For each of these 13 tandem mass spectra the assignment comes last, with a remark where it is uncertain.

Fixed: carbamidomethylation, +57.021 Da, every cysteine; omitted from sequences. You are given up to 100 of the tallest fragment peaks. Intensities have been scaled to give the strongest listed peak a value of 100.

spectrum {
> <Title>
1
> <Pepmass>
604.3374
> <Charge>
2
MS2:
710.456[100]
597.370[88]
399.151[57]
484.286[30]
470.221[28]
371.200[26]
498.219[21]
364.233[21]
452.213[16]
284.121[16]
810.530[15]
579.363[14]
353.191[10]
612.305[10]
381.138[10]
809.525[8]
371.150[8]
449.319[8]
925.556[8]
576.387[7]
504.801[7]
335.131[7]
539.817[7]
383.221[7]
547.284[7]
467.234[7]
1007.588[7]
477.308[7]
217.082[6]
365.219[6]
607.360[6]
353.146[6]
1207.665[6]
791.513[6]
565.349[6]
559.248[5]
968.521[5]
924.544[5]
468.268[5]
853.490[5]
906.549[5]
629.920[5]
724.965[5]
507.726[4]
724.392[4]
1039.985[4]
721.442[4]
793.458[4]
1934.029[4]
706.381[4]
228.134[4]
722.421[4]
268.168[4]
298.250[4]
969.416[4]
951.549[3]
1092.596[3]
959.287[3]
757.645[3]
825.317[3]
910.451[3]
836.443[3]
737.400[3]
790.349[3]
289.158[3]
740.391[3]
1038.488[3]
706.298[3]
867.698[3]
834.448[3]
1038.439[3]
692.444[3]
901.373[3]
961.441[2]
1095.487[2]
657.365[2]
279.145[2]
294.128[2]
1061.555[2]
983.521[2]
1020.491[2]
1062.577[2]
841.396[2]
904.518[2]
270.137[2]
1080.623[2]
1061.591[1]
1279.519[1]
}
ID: EATD(-18.01)VIIIHSK (uncertain); alternatively EAT(-18.01)DVIIIHSK (uncertain)
The peaks do not settle the modification site.
Protein: Aminopeptidase N (ANPEP, P15144)
Species: Homo sapiens
Marked peaks (top candidate): b3-H2O = 284.12, y3-H2O = 353.19, IIH internal = 364.23, y3 = 371.20, b4-H2O = 381.14, b4 = 399.15, a5 = 470.22, y4 = 484.29, b5 = 498.22, y10++ = 539.82, y5-H2O = 579.36, y5 = 597.37, y6-H2O = 692.44, b7-H2O = 706.38, y6 = 710.46, b7 = 724.39, y7-H2O = 791.51, y7 = 809.53, y8 = 906.55, y9 = 1007.59, b10 = 1061.56, y10-NH3 = 1061.59, precursor = 1207.67

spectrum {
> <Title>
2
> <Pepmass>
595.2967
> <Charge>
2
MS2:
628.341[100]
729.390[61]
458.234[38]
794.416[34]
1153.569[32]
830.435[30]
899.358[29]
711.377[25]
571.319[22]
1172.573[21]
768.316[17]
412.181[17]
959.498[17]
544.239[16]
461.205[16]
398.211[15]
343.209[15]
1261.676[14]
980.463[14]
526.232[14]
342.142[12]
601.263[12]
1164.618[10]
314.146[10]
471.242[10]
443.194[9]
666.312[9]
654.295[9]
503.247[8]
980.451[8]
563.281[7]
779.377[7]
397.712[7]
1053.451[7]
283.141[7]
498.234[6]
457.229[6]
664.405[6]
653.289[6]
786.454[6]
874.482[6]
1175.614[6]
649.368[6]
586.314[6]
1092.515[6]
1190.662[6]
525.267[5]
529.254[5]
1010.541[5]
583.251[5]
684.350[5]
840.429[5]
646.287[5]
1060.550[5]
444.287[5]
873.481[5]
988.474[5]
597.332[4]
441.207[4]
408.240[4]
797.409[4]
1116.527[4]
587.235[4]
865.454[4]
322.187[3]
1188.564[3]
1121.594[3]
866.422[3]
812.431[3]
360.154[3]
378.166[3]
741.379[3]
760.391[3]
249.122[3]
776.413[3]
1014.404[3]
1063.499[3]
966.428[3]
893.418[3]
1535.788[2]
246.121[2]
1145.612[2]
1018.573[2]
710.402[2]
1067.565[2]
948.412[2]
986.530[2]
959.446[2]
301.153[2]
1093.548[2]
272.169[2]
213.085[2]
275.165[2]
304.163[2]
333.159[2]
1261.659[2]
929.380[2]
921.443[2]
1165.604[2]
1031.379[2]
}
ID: ET(-18.01)FTTGLDAPR (uncertain); alternatively ETFT(-18.01)TGLDAPR (outside chance); alternatively E(-18.01)TFTTGLDAPR (outside chance)
The peaks do not settle the modification site.
Marked peaks (top candidate): b2 = 213.09, FT internal = 249.12, y2 = 272.17, b3-H2O = 342.14, y3 = 343.21, b3 = 360.15, y4-NH3 = 441.21, b4-H2O = 443.19, y4 = 458.23, b4 = 461.21, b5-H2O = 544.24, y5 = 571.32, b6-H2O = 601.26, y6 = 628.34, y7-H2O = 711.38, y7 = 729.39, y8-H2O = 812.43, y8 = 830.44, y9-H2O = 959.50, y10 = 1060.55

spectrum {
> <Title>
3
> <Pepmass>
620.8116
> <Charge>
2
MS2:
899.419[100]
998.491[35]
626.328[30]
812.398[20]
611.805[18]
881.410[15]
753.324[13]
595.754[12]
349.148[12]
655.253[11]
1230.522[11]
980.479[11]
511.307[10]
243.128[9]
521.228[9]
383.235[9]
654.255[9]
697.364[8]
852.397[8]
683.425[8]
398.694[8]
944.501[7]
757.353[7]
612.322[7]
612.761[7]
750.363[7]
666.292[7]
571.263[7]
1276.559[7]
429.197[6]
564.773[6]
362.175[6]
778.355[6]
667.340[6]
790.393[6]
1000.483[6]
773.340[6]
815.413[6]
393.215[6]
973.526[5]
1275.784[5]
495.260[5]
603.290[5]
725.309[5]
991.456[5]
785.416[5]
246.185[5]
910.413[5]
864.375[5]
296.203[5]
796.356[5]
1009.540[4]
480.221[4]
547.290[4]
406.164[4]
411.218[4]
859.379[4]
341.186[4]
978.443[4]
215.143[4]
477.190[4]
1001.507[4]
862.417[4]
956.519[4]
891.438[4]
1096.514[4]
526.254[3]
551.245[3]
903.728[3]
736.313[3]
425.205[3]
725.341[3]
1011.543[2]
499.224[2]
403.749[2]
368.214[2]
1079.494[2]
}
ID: ELVSDAN(+0.98)QHVK (probable); alternatively ELVSDANQ(+0.98)HVK (outside chance)
The peaks do not settle the modification site.
Theoretical neutral mass: 1239.6095 Da
Share of listed intensity explained: 45%
Cleavages seen: 8 of 10
Protein: Serine/threonine-protein phosphatase 2A 65 kDa regulatory subunit A alpha isoform (PPP2R1A, P30153)
Species: Homo sapiens
Order taken from the database: E1-L2, V10-K11
Marked peaks (top candidate): a2 = 215.14, y2 = 246.19, y3 = 383.24, b4-H2O = 411.22, N(+0.98)QHV internal = 480.22, y4 = 511.31, b5-H2O = 526.25, y10-H2O++ = 547.29, precursor-H2O++ = 611.81, y5 = 626.33, y6 = 697.36, y7 = 812.40, y8-H2O = 881.41, y8 = 899.42, y9-H2O = 980.48, y9 = 998.49

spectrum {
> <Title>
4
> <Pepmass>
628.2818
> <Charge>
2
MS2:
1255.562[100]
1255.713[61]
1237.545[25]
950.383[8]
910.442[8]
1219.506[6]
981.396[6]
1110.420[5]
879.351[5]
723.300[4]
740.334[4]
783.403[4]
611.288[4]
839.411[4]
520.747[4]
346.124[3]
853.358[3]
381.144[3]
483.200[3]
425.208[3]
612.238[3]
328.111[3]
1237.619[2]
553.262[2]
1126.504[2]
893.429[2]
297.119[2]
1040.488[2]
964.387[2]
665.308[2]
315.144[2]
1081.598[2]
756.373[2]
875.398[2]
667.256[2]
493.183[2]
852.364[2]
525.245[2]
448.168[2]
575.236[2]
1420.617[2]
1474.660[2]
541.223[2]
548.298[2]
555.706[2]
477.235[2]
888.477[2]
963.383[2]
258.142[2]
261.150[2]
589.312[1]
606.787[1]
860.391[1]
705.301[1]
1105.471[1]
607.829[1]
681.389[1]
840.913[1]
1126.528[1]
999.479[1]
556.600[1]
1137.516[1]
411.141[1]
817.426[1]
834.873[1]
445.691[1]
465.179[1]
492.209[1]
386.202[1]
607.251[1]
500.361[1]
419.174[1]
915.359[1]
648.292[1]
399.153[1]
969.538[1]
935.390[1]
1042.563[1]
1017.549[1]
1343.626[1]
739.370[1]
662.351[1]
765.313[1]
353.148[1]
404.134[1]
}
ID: ESEAVEWQQK, carrying a sodium ion in place of a proton (+21.982 Da) at an undetermined site (uncertain)
Marked peaks: y2-NH3 = 258.14, b3-H2O = 328.11, b3 = 346.12, y3-NH3 = 386.20, b4-H2O = 399.15, y4 = 589.31, b6 = 667.26, y5-NH3 = 723.30, y5 = 740.33, y6 = 839.41, y7 = 910.44, b8-H2O = 963.38, b8 = 981.40, y9 = 1126.50, precursor = 1255.56

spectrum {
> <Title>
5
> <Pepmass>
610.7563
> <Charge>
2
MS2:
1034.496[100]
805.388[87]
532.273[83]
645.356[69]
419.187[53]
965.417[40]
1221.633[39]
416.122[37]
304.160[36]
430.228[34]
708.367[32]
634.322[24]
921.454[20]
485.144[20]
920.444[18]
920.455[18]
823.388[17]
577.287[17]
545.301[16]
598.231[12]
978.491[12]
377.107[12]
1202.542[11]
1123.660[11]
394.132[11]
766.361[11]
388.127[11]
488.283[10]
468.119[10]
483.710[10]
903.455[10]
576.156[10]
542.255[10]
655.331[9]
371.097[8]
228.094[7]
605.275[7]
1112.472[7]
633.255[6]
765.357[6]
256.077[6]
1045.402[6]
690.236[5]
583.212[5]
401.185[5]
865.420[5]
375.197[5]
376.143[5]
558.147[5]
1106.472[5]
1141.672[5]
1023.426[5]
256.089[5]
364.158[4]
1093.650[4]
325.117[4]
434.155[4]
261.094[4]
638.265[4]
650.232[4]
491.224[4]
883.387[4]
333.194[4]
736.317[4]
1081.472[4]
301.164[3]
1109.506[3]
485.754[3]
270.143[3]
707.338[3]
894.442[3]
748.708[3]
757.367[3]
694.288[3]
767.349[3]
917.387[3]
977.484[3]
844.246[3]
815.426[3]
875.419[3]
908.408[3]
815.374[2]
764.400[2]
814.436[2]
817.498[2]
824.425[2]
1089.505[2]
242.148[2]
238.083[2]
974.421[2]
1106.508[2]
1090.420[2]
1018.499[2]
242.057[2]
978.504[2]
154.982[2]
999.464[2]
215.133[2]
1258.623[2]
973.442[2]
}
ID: (+26.02)-DNCCILDER (probable)
Theoretical neutral mass: 1219.4962 Da
Share of listed intensity explained: 39%
Cleavages seen: 6 of 8
Protein: Fibrinogen gamma chain (FGG, P02679)
Species: Homo sapiens
Order taken from the database: D1-N2, E8-R9
Marked peaks: a2 = 228.09, b2-H2O = 238.08, b2 = 256.09, y2 = 304.16, a3 = 388.13, b3 = 416.12, y3 = 419.19, CCI internal = 434.16, y4 = 532.27, b4-H2O = 558.15, b4 = 576.16, y5 = 645.36, y6 = 805.39, y7 = 965.42

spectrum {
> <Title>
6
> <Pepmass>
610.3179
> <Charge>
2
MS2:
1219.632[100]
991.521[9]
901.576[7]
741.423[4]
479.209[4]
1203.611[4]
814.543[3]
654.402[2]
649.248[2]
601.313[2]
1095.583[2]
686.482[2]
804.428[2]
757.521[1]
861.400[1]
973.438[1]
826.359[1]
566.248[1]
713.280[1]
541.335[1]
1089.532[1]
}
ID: LDIDSPPITAR and a sodium ion in place of a proton (+21.982 Da), position not fixed by the fragments (uncertain)
Marked peaks: b4 = 479.21, b5 = 566.25, precursor-H2O++ = 601.31, y6 = 654.40, y7 = 741.42, y8-NH3 = 861.40, y9 = 991.52, y10-NH3 = 1089.53, precursor = 1219.63

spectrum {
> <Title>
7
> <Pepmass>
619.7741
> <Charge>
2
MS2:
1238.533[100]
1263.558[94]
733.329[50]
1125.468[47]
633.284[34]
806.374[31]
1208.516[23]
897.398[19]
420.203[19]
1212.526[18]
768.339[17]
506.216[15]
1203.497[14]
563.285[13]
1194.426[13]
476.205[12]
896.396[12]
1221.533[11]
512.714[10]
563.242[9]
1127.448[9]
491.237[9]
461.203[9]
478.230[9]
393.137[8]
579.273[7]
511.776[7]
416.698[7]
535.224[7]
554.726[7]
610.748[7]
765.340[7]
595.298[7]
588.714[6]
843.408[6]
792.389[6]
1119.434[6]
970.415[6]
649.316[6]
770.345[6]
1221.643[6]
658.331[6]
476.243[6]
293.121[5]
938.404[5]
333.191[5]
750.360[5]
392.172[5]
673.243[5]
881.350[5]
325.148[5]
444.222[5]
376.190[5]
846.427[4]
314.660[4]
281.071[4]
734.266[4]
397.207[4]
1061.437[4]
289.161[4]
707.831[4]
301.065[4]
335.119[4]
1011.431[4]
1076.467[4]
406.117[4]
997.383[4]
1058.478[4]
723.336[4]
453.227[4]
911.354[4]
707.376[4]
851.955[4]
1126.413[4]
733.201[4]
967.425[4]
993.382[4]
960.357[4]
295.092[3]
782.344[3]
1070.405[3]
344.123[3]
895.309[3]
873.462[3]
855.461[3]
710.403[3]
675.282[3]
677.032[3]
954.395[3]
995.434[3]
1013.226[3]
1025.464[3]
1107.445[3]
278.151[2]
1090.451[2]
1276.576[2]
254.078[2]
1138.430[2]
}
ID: IN(+0.98)NYTPDMNR (uncertain); alternatively INN(+0.98)YTPDMNR (uncertain)
The peaks do not settle the modification site.
Protein: Macrophage metalloelastase (MMP12, P39900)
Species: Homo sapiens
Marked peaks (top candidate): y2 = 289.16, b3-H2O = 325.15, y3 = 420.20, a4 = 478.23, b4 = 506.22, y4 = 535.22, y9-NH3++ = 554.73, y9++ = 563.24, y6 = 733.33, y7 = 896.40, y9-H2O = 1107.45, y9 = 1125.47

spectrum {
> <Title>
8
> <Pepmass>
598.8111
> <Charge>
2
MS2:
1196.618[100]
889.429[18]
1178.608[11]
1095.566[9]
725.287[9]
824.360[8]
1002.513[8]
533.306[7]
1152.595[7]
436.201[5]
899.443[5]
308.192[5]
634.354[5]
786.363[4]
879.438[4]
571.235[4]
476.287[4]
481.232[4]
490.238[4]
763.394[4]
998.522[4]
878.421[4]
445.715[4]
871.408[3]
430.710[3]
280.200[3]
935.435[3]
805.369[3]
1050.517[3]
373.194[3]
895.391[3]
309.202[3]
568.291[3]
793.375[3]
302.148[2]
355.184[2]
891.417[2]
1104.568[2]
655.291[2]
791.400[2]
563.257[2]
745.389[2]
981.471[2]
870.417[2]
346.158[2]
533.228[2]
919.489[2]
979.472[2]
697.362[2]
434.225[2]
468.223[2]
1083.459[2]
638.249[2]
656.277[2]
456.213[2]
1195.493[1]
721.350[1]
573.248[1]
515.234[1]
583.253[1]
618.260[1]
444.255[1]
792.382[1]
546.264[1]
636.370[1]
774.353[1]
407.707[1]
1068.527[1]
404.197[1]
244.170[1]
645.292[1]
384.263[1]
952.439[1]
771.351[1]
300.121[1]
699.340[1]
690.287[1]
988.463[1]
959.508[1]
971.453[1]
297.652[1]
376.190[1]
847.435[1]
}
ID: TPVLSAEASTAK and a sodium ion in place of a proton (+21.982 Da), position not fixed by the fragments (uncertain)
Marked peaks: y7 = 699.34, a8 = 763.39, y8 = 786.36, b8 = 791.40, b9 = 878.42, y9 = 899.44, b10 = 979.47, y10-NH3 = 981.47, y10 = 998.52, b11 = 1050.52, y11 = 1095.57, precursor = 1196.62

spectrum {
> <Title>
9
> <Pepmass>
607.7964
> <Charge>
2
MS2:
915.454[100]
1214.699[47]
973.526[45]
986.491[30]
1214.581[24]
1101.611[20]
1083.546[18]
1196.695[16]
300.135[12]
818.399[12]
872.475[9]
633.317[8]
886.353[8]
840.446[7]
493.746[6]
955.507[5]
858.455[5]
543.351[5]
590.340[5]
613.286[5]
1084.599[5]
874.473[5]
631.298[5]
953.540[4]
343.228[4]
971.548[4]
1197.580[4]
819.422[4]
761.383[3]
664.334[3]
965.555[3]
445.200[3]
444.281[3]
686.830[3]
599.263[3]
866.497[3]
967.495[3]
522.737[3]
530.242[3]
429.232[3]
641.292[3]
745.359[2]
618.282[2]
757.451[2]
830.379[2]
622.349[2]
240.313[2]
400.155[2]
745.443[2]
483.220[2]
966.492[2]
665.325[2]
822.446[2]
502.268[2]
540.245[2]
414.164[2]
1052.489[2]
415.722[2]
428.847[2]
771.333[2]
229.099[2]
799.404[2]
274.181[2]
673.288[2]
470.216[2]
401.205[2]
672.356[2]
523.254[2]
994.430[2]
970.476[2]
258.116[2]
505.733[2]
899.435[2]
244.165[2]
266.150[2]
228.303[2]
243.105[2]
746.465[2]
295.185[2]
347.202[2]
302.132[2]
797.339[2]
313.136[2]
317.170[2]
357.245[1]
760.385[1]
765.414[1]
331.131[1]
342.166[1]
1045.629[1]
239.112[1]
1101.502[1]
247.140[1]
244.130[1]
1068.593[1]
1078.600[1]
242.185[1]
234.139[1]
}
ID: MPAPGQEETVR (secure)
Theoretical neutral mass: 1213.5761 Da
Share of listed intensity explained: 39%
Cleavages seen: 6 of 10
Protein: Lipoma-preferred partner (LPP, Q93052)
Species: Homo sapiens
Specificity: one end was not made by the enzyme
Order taken from the database: E7-R11
Marked peaks: b2 = 229.10, PAP internal = 266.15, b3 = 300.14, y5++ = 317.17, y9++ = 493.75, y5 = 633.32, y6 = 761.38, y7 = 818.40, y8 = 915.45, y9 = 986.49, y10 = 1083.55, precursor = 1214.58

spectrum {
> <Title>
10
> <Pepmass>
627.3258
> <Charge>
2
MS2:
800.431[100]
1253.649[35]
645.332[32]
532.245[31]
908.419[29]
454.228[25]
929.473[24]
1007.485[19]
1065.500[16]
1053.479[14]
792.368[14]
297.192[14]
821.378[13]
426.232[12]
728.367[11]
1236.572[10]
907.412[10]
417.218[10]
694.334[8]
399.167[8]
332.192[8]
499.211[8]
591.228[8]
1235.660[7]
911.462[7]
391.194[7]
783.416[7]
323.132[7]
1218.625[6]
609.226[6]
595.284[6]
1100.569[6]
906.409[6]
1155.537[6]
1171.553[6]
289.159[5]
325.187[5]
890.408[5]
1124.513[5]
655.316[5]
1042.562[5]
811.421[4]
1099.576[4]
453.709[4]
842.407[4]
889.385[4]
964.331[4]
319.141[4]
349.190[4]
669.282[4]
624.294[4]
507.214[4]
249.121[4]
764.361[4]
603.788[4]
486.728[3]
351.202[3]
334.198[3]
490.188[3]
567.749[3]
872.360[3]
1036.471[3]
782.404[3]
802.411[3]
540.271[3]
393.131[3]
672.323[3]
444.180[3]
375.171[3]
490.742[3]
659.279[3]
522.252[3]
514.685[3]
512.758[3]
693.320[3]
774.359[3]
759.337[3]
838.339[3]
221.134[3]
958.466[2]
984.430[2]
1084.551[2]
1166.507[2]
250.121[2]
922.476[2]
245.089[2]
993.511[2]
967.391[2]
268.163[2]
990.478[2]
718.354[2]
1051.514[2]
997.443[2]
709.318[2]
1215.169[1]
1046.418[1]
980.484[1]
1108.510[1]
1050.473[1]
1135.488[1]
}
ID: GPGLEPSGNIANK (secure)
Theoretical neutral mass: 1252.6412 Da
Share of listed intensity explained: 34%
Cleavages seen: 6 of 12
Protein: Filamin-A (FLNA, P21333)
Species: Homo sapiens
Specificity: one end was not made by the enzyme
Order taken from the database: G1-P2, P6-I10, N12-K13
Marked peaks: a4 = 297.19, b4 = 325.19, y3 = 332.19, b5 = 454.23, y8-H2O = 782.40, b9-NH3 = 792.37, y8 = 800.43, y9-H2O = 911.46, b10 = 922.48, y9 = 929.47, b11 = 993.51, y10 = 1042.56, y11 = 1099.58, precursor = 1253.65

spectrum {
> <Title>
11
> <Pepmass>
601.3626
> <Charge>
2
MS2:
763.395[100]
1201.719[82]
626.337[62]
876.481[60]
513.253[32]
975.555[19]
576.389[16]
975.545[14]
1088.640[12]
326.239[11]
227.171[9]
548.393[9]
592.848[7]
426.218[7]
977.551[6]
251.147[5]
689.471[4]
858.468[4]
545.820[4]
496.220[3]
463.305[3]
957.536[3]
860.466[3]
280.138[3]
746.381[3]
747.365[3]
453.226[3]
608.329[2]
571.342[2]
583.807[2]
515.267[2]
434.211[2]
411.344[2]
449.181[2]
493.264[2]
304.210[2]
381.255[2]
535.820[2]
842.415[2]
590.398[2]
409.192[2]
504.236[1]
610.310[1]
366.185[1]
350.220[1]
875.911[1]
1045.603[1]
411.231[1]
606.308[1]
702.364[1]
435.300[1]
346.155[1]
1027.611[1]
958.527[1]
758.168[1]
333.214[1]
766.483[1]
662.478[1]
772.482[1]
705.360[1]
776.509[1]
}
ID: LLVLHLSHNR (secure)
Theoretical neutral mass: 1200.7091 Da
Share of listed intensity explained: 84%
Cleavages seen: 8 of 9
Protein: Prolargin (PRELP, P51888)
Species: Homo sapiens
Specificity: one end was not made by the enzyme
Order taken from the database: H8-N9
Marked peaks: b2 = 227.17, b3 = 326.24, VLH internal = 350.22, y3-NH3 = 409.19, y3 = 426.22, LVLH internal = 463.31, y4-NH3 = 496.22, y4 = 513.25, y9-H2O++ = 535.82, a5 = 548.39, b5 = 576.39, precursor-NH3++ = 592.85, y5-H2O = 608.33, y5 = 626.34, b6 = 689.47, y6-NH3 = 746.38, y6 = 763.40, b7 = 776.51, y7-H2O = 858.47, y7 = 876.48, y8-H2O = 957.54, y8-NH3 = 958.53, y8 = 975.55, b9 = 1027.61, y9 = 1088.64, precursor = 1201.72

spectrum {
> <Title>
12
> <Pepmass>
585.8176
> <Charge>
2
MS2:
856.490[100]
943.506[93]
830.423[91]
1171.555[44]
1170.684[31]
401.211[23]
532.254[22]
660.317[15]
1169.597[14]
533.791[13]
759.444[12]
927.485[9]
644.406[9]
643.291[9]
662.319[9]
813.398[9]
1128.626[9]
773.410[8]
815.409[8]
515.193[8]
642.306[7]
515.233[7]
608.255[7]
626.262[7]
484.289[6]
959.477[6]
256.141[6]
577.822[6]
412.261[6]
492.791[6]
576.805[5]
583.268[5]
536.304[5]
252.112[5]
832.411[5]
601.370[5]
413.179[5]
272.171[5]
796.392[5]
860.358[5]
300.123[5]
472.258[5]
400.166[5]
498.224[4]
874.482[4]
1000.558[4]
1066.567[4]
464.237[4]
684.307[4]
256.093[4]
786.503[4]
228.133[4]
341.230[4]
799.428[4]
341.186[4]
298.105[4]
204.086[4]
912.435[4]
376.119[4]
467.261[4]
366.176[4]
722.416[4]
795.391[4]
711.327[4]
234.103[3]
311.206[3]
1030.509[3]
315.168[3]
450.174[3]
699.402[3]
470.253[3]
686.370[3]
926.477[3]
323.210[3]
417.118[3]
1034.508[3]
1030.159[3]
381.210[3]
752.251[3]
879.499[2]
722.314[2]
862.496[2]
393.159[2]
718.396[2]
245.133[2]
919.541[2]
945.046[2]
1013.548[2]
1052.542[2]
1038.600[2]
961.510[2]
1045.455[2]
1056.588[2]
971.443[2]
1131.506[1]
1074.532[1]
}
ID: NIIGLQMGT(-18.01)NK (probable)
Theoretical neutral mass: 1169.6227 Da
Share of listed intensity explained: 38%
Cleavages seen: 7 of 10
Protein: Calponin-1 (CNN1, P51911)
Species: Homo sapiens
Order taken from the database: G8-K11
Marked peaks: b2 = 228.13, b3-H2O = 323.21, b4-NH3 = 381.21, QMGT(-18.01) internal = 400.17, y4 = 401.21, y9++ = 472.26, y5-NH3 = 515.23, y5 = 532.25, precursor-H2O++ = 576.81, y6-H2O = 642.31, y6-NH3 = 643.29, y6 = 660.32, y7 = 773.41, y8-NH3 = 813.40, y8 = 830.42, y9-NH3 = 926.48, y9 = 943.51, y10 = 1056.59

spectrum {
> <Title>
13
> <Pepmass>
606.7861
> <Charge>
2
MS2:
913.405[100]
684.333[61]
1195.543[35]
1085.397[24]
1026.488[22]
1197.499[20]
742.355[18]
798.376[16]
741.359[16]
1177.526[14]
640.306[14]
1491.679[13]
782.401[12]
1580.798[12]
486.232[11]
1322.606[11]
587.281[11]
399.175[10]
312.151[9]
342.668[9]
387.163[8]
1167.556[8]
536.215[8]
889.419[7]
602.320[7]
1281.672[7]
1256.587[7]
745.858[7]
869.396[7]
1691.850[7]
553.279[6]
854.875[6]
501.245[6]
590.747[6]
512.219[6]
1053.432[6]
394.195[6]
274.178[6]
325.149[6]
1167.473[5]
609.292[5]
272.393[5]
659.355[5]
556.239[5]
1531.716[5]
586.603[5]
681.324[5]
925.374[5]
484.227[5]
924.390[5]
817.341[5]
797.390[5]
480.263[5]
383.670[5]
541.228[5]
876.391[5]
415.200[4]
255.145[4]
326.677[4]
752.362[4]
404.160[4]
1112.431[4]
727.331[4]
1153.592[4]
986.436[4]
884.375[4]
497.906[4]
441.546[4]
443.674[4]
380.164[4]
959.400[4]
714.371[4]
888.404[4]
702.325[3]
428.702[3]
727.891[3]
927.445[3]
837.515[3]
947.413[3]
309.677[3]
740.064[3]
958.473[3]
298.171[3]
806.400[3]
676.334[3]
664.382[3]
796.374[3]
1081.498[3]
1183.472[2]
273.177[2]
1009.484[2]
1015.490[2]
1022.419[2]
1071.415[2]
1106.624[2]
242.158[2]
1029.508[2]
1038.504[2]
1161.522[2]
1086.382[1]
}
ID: WIDNPTVD(-18.01)DR (uncertain); alternatively WIDNPTVDD(-18.01)R (uncertain)
The peaks do not settle the modification site.
Protein: Vinculin (VCL, P18206)
Species: Homo sapiens
Marked peaks (top candidate): y6++ = 342.67, y3 = 387.16, b3 = 415.20, y4 = 486.23, b4-NH3 = 512.22, y5 = 587.28, y6 = 684.33, y7 = 798.38, y8 = 913.41, y9 = 1026.49

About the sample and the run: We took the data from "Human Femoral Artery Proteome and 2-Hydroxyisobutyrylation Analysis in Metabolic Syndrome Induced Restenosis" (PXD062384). The sample was obtained from Homo sapiens. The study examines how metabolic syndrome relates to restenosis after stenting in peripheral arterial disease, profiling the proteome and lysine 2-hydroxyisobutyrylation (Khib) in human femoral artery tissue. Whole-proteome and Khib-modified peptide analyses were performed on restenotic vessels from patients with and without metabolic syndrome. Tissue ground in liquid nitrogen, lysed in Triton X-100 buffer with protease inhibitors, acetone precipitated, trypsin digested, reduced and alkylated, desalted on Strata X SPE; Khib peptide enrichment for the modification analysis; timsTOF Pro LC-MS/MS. The digesting enzyme was trypsin. MS/MS acquired on timsTOF Pro. Multiply charged fragments may be listed at their singly charged m/z, since the data were charge-deconvoluted.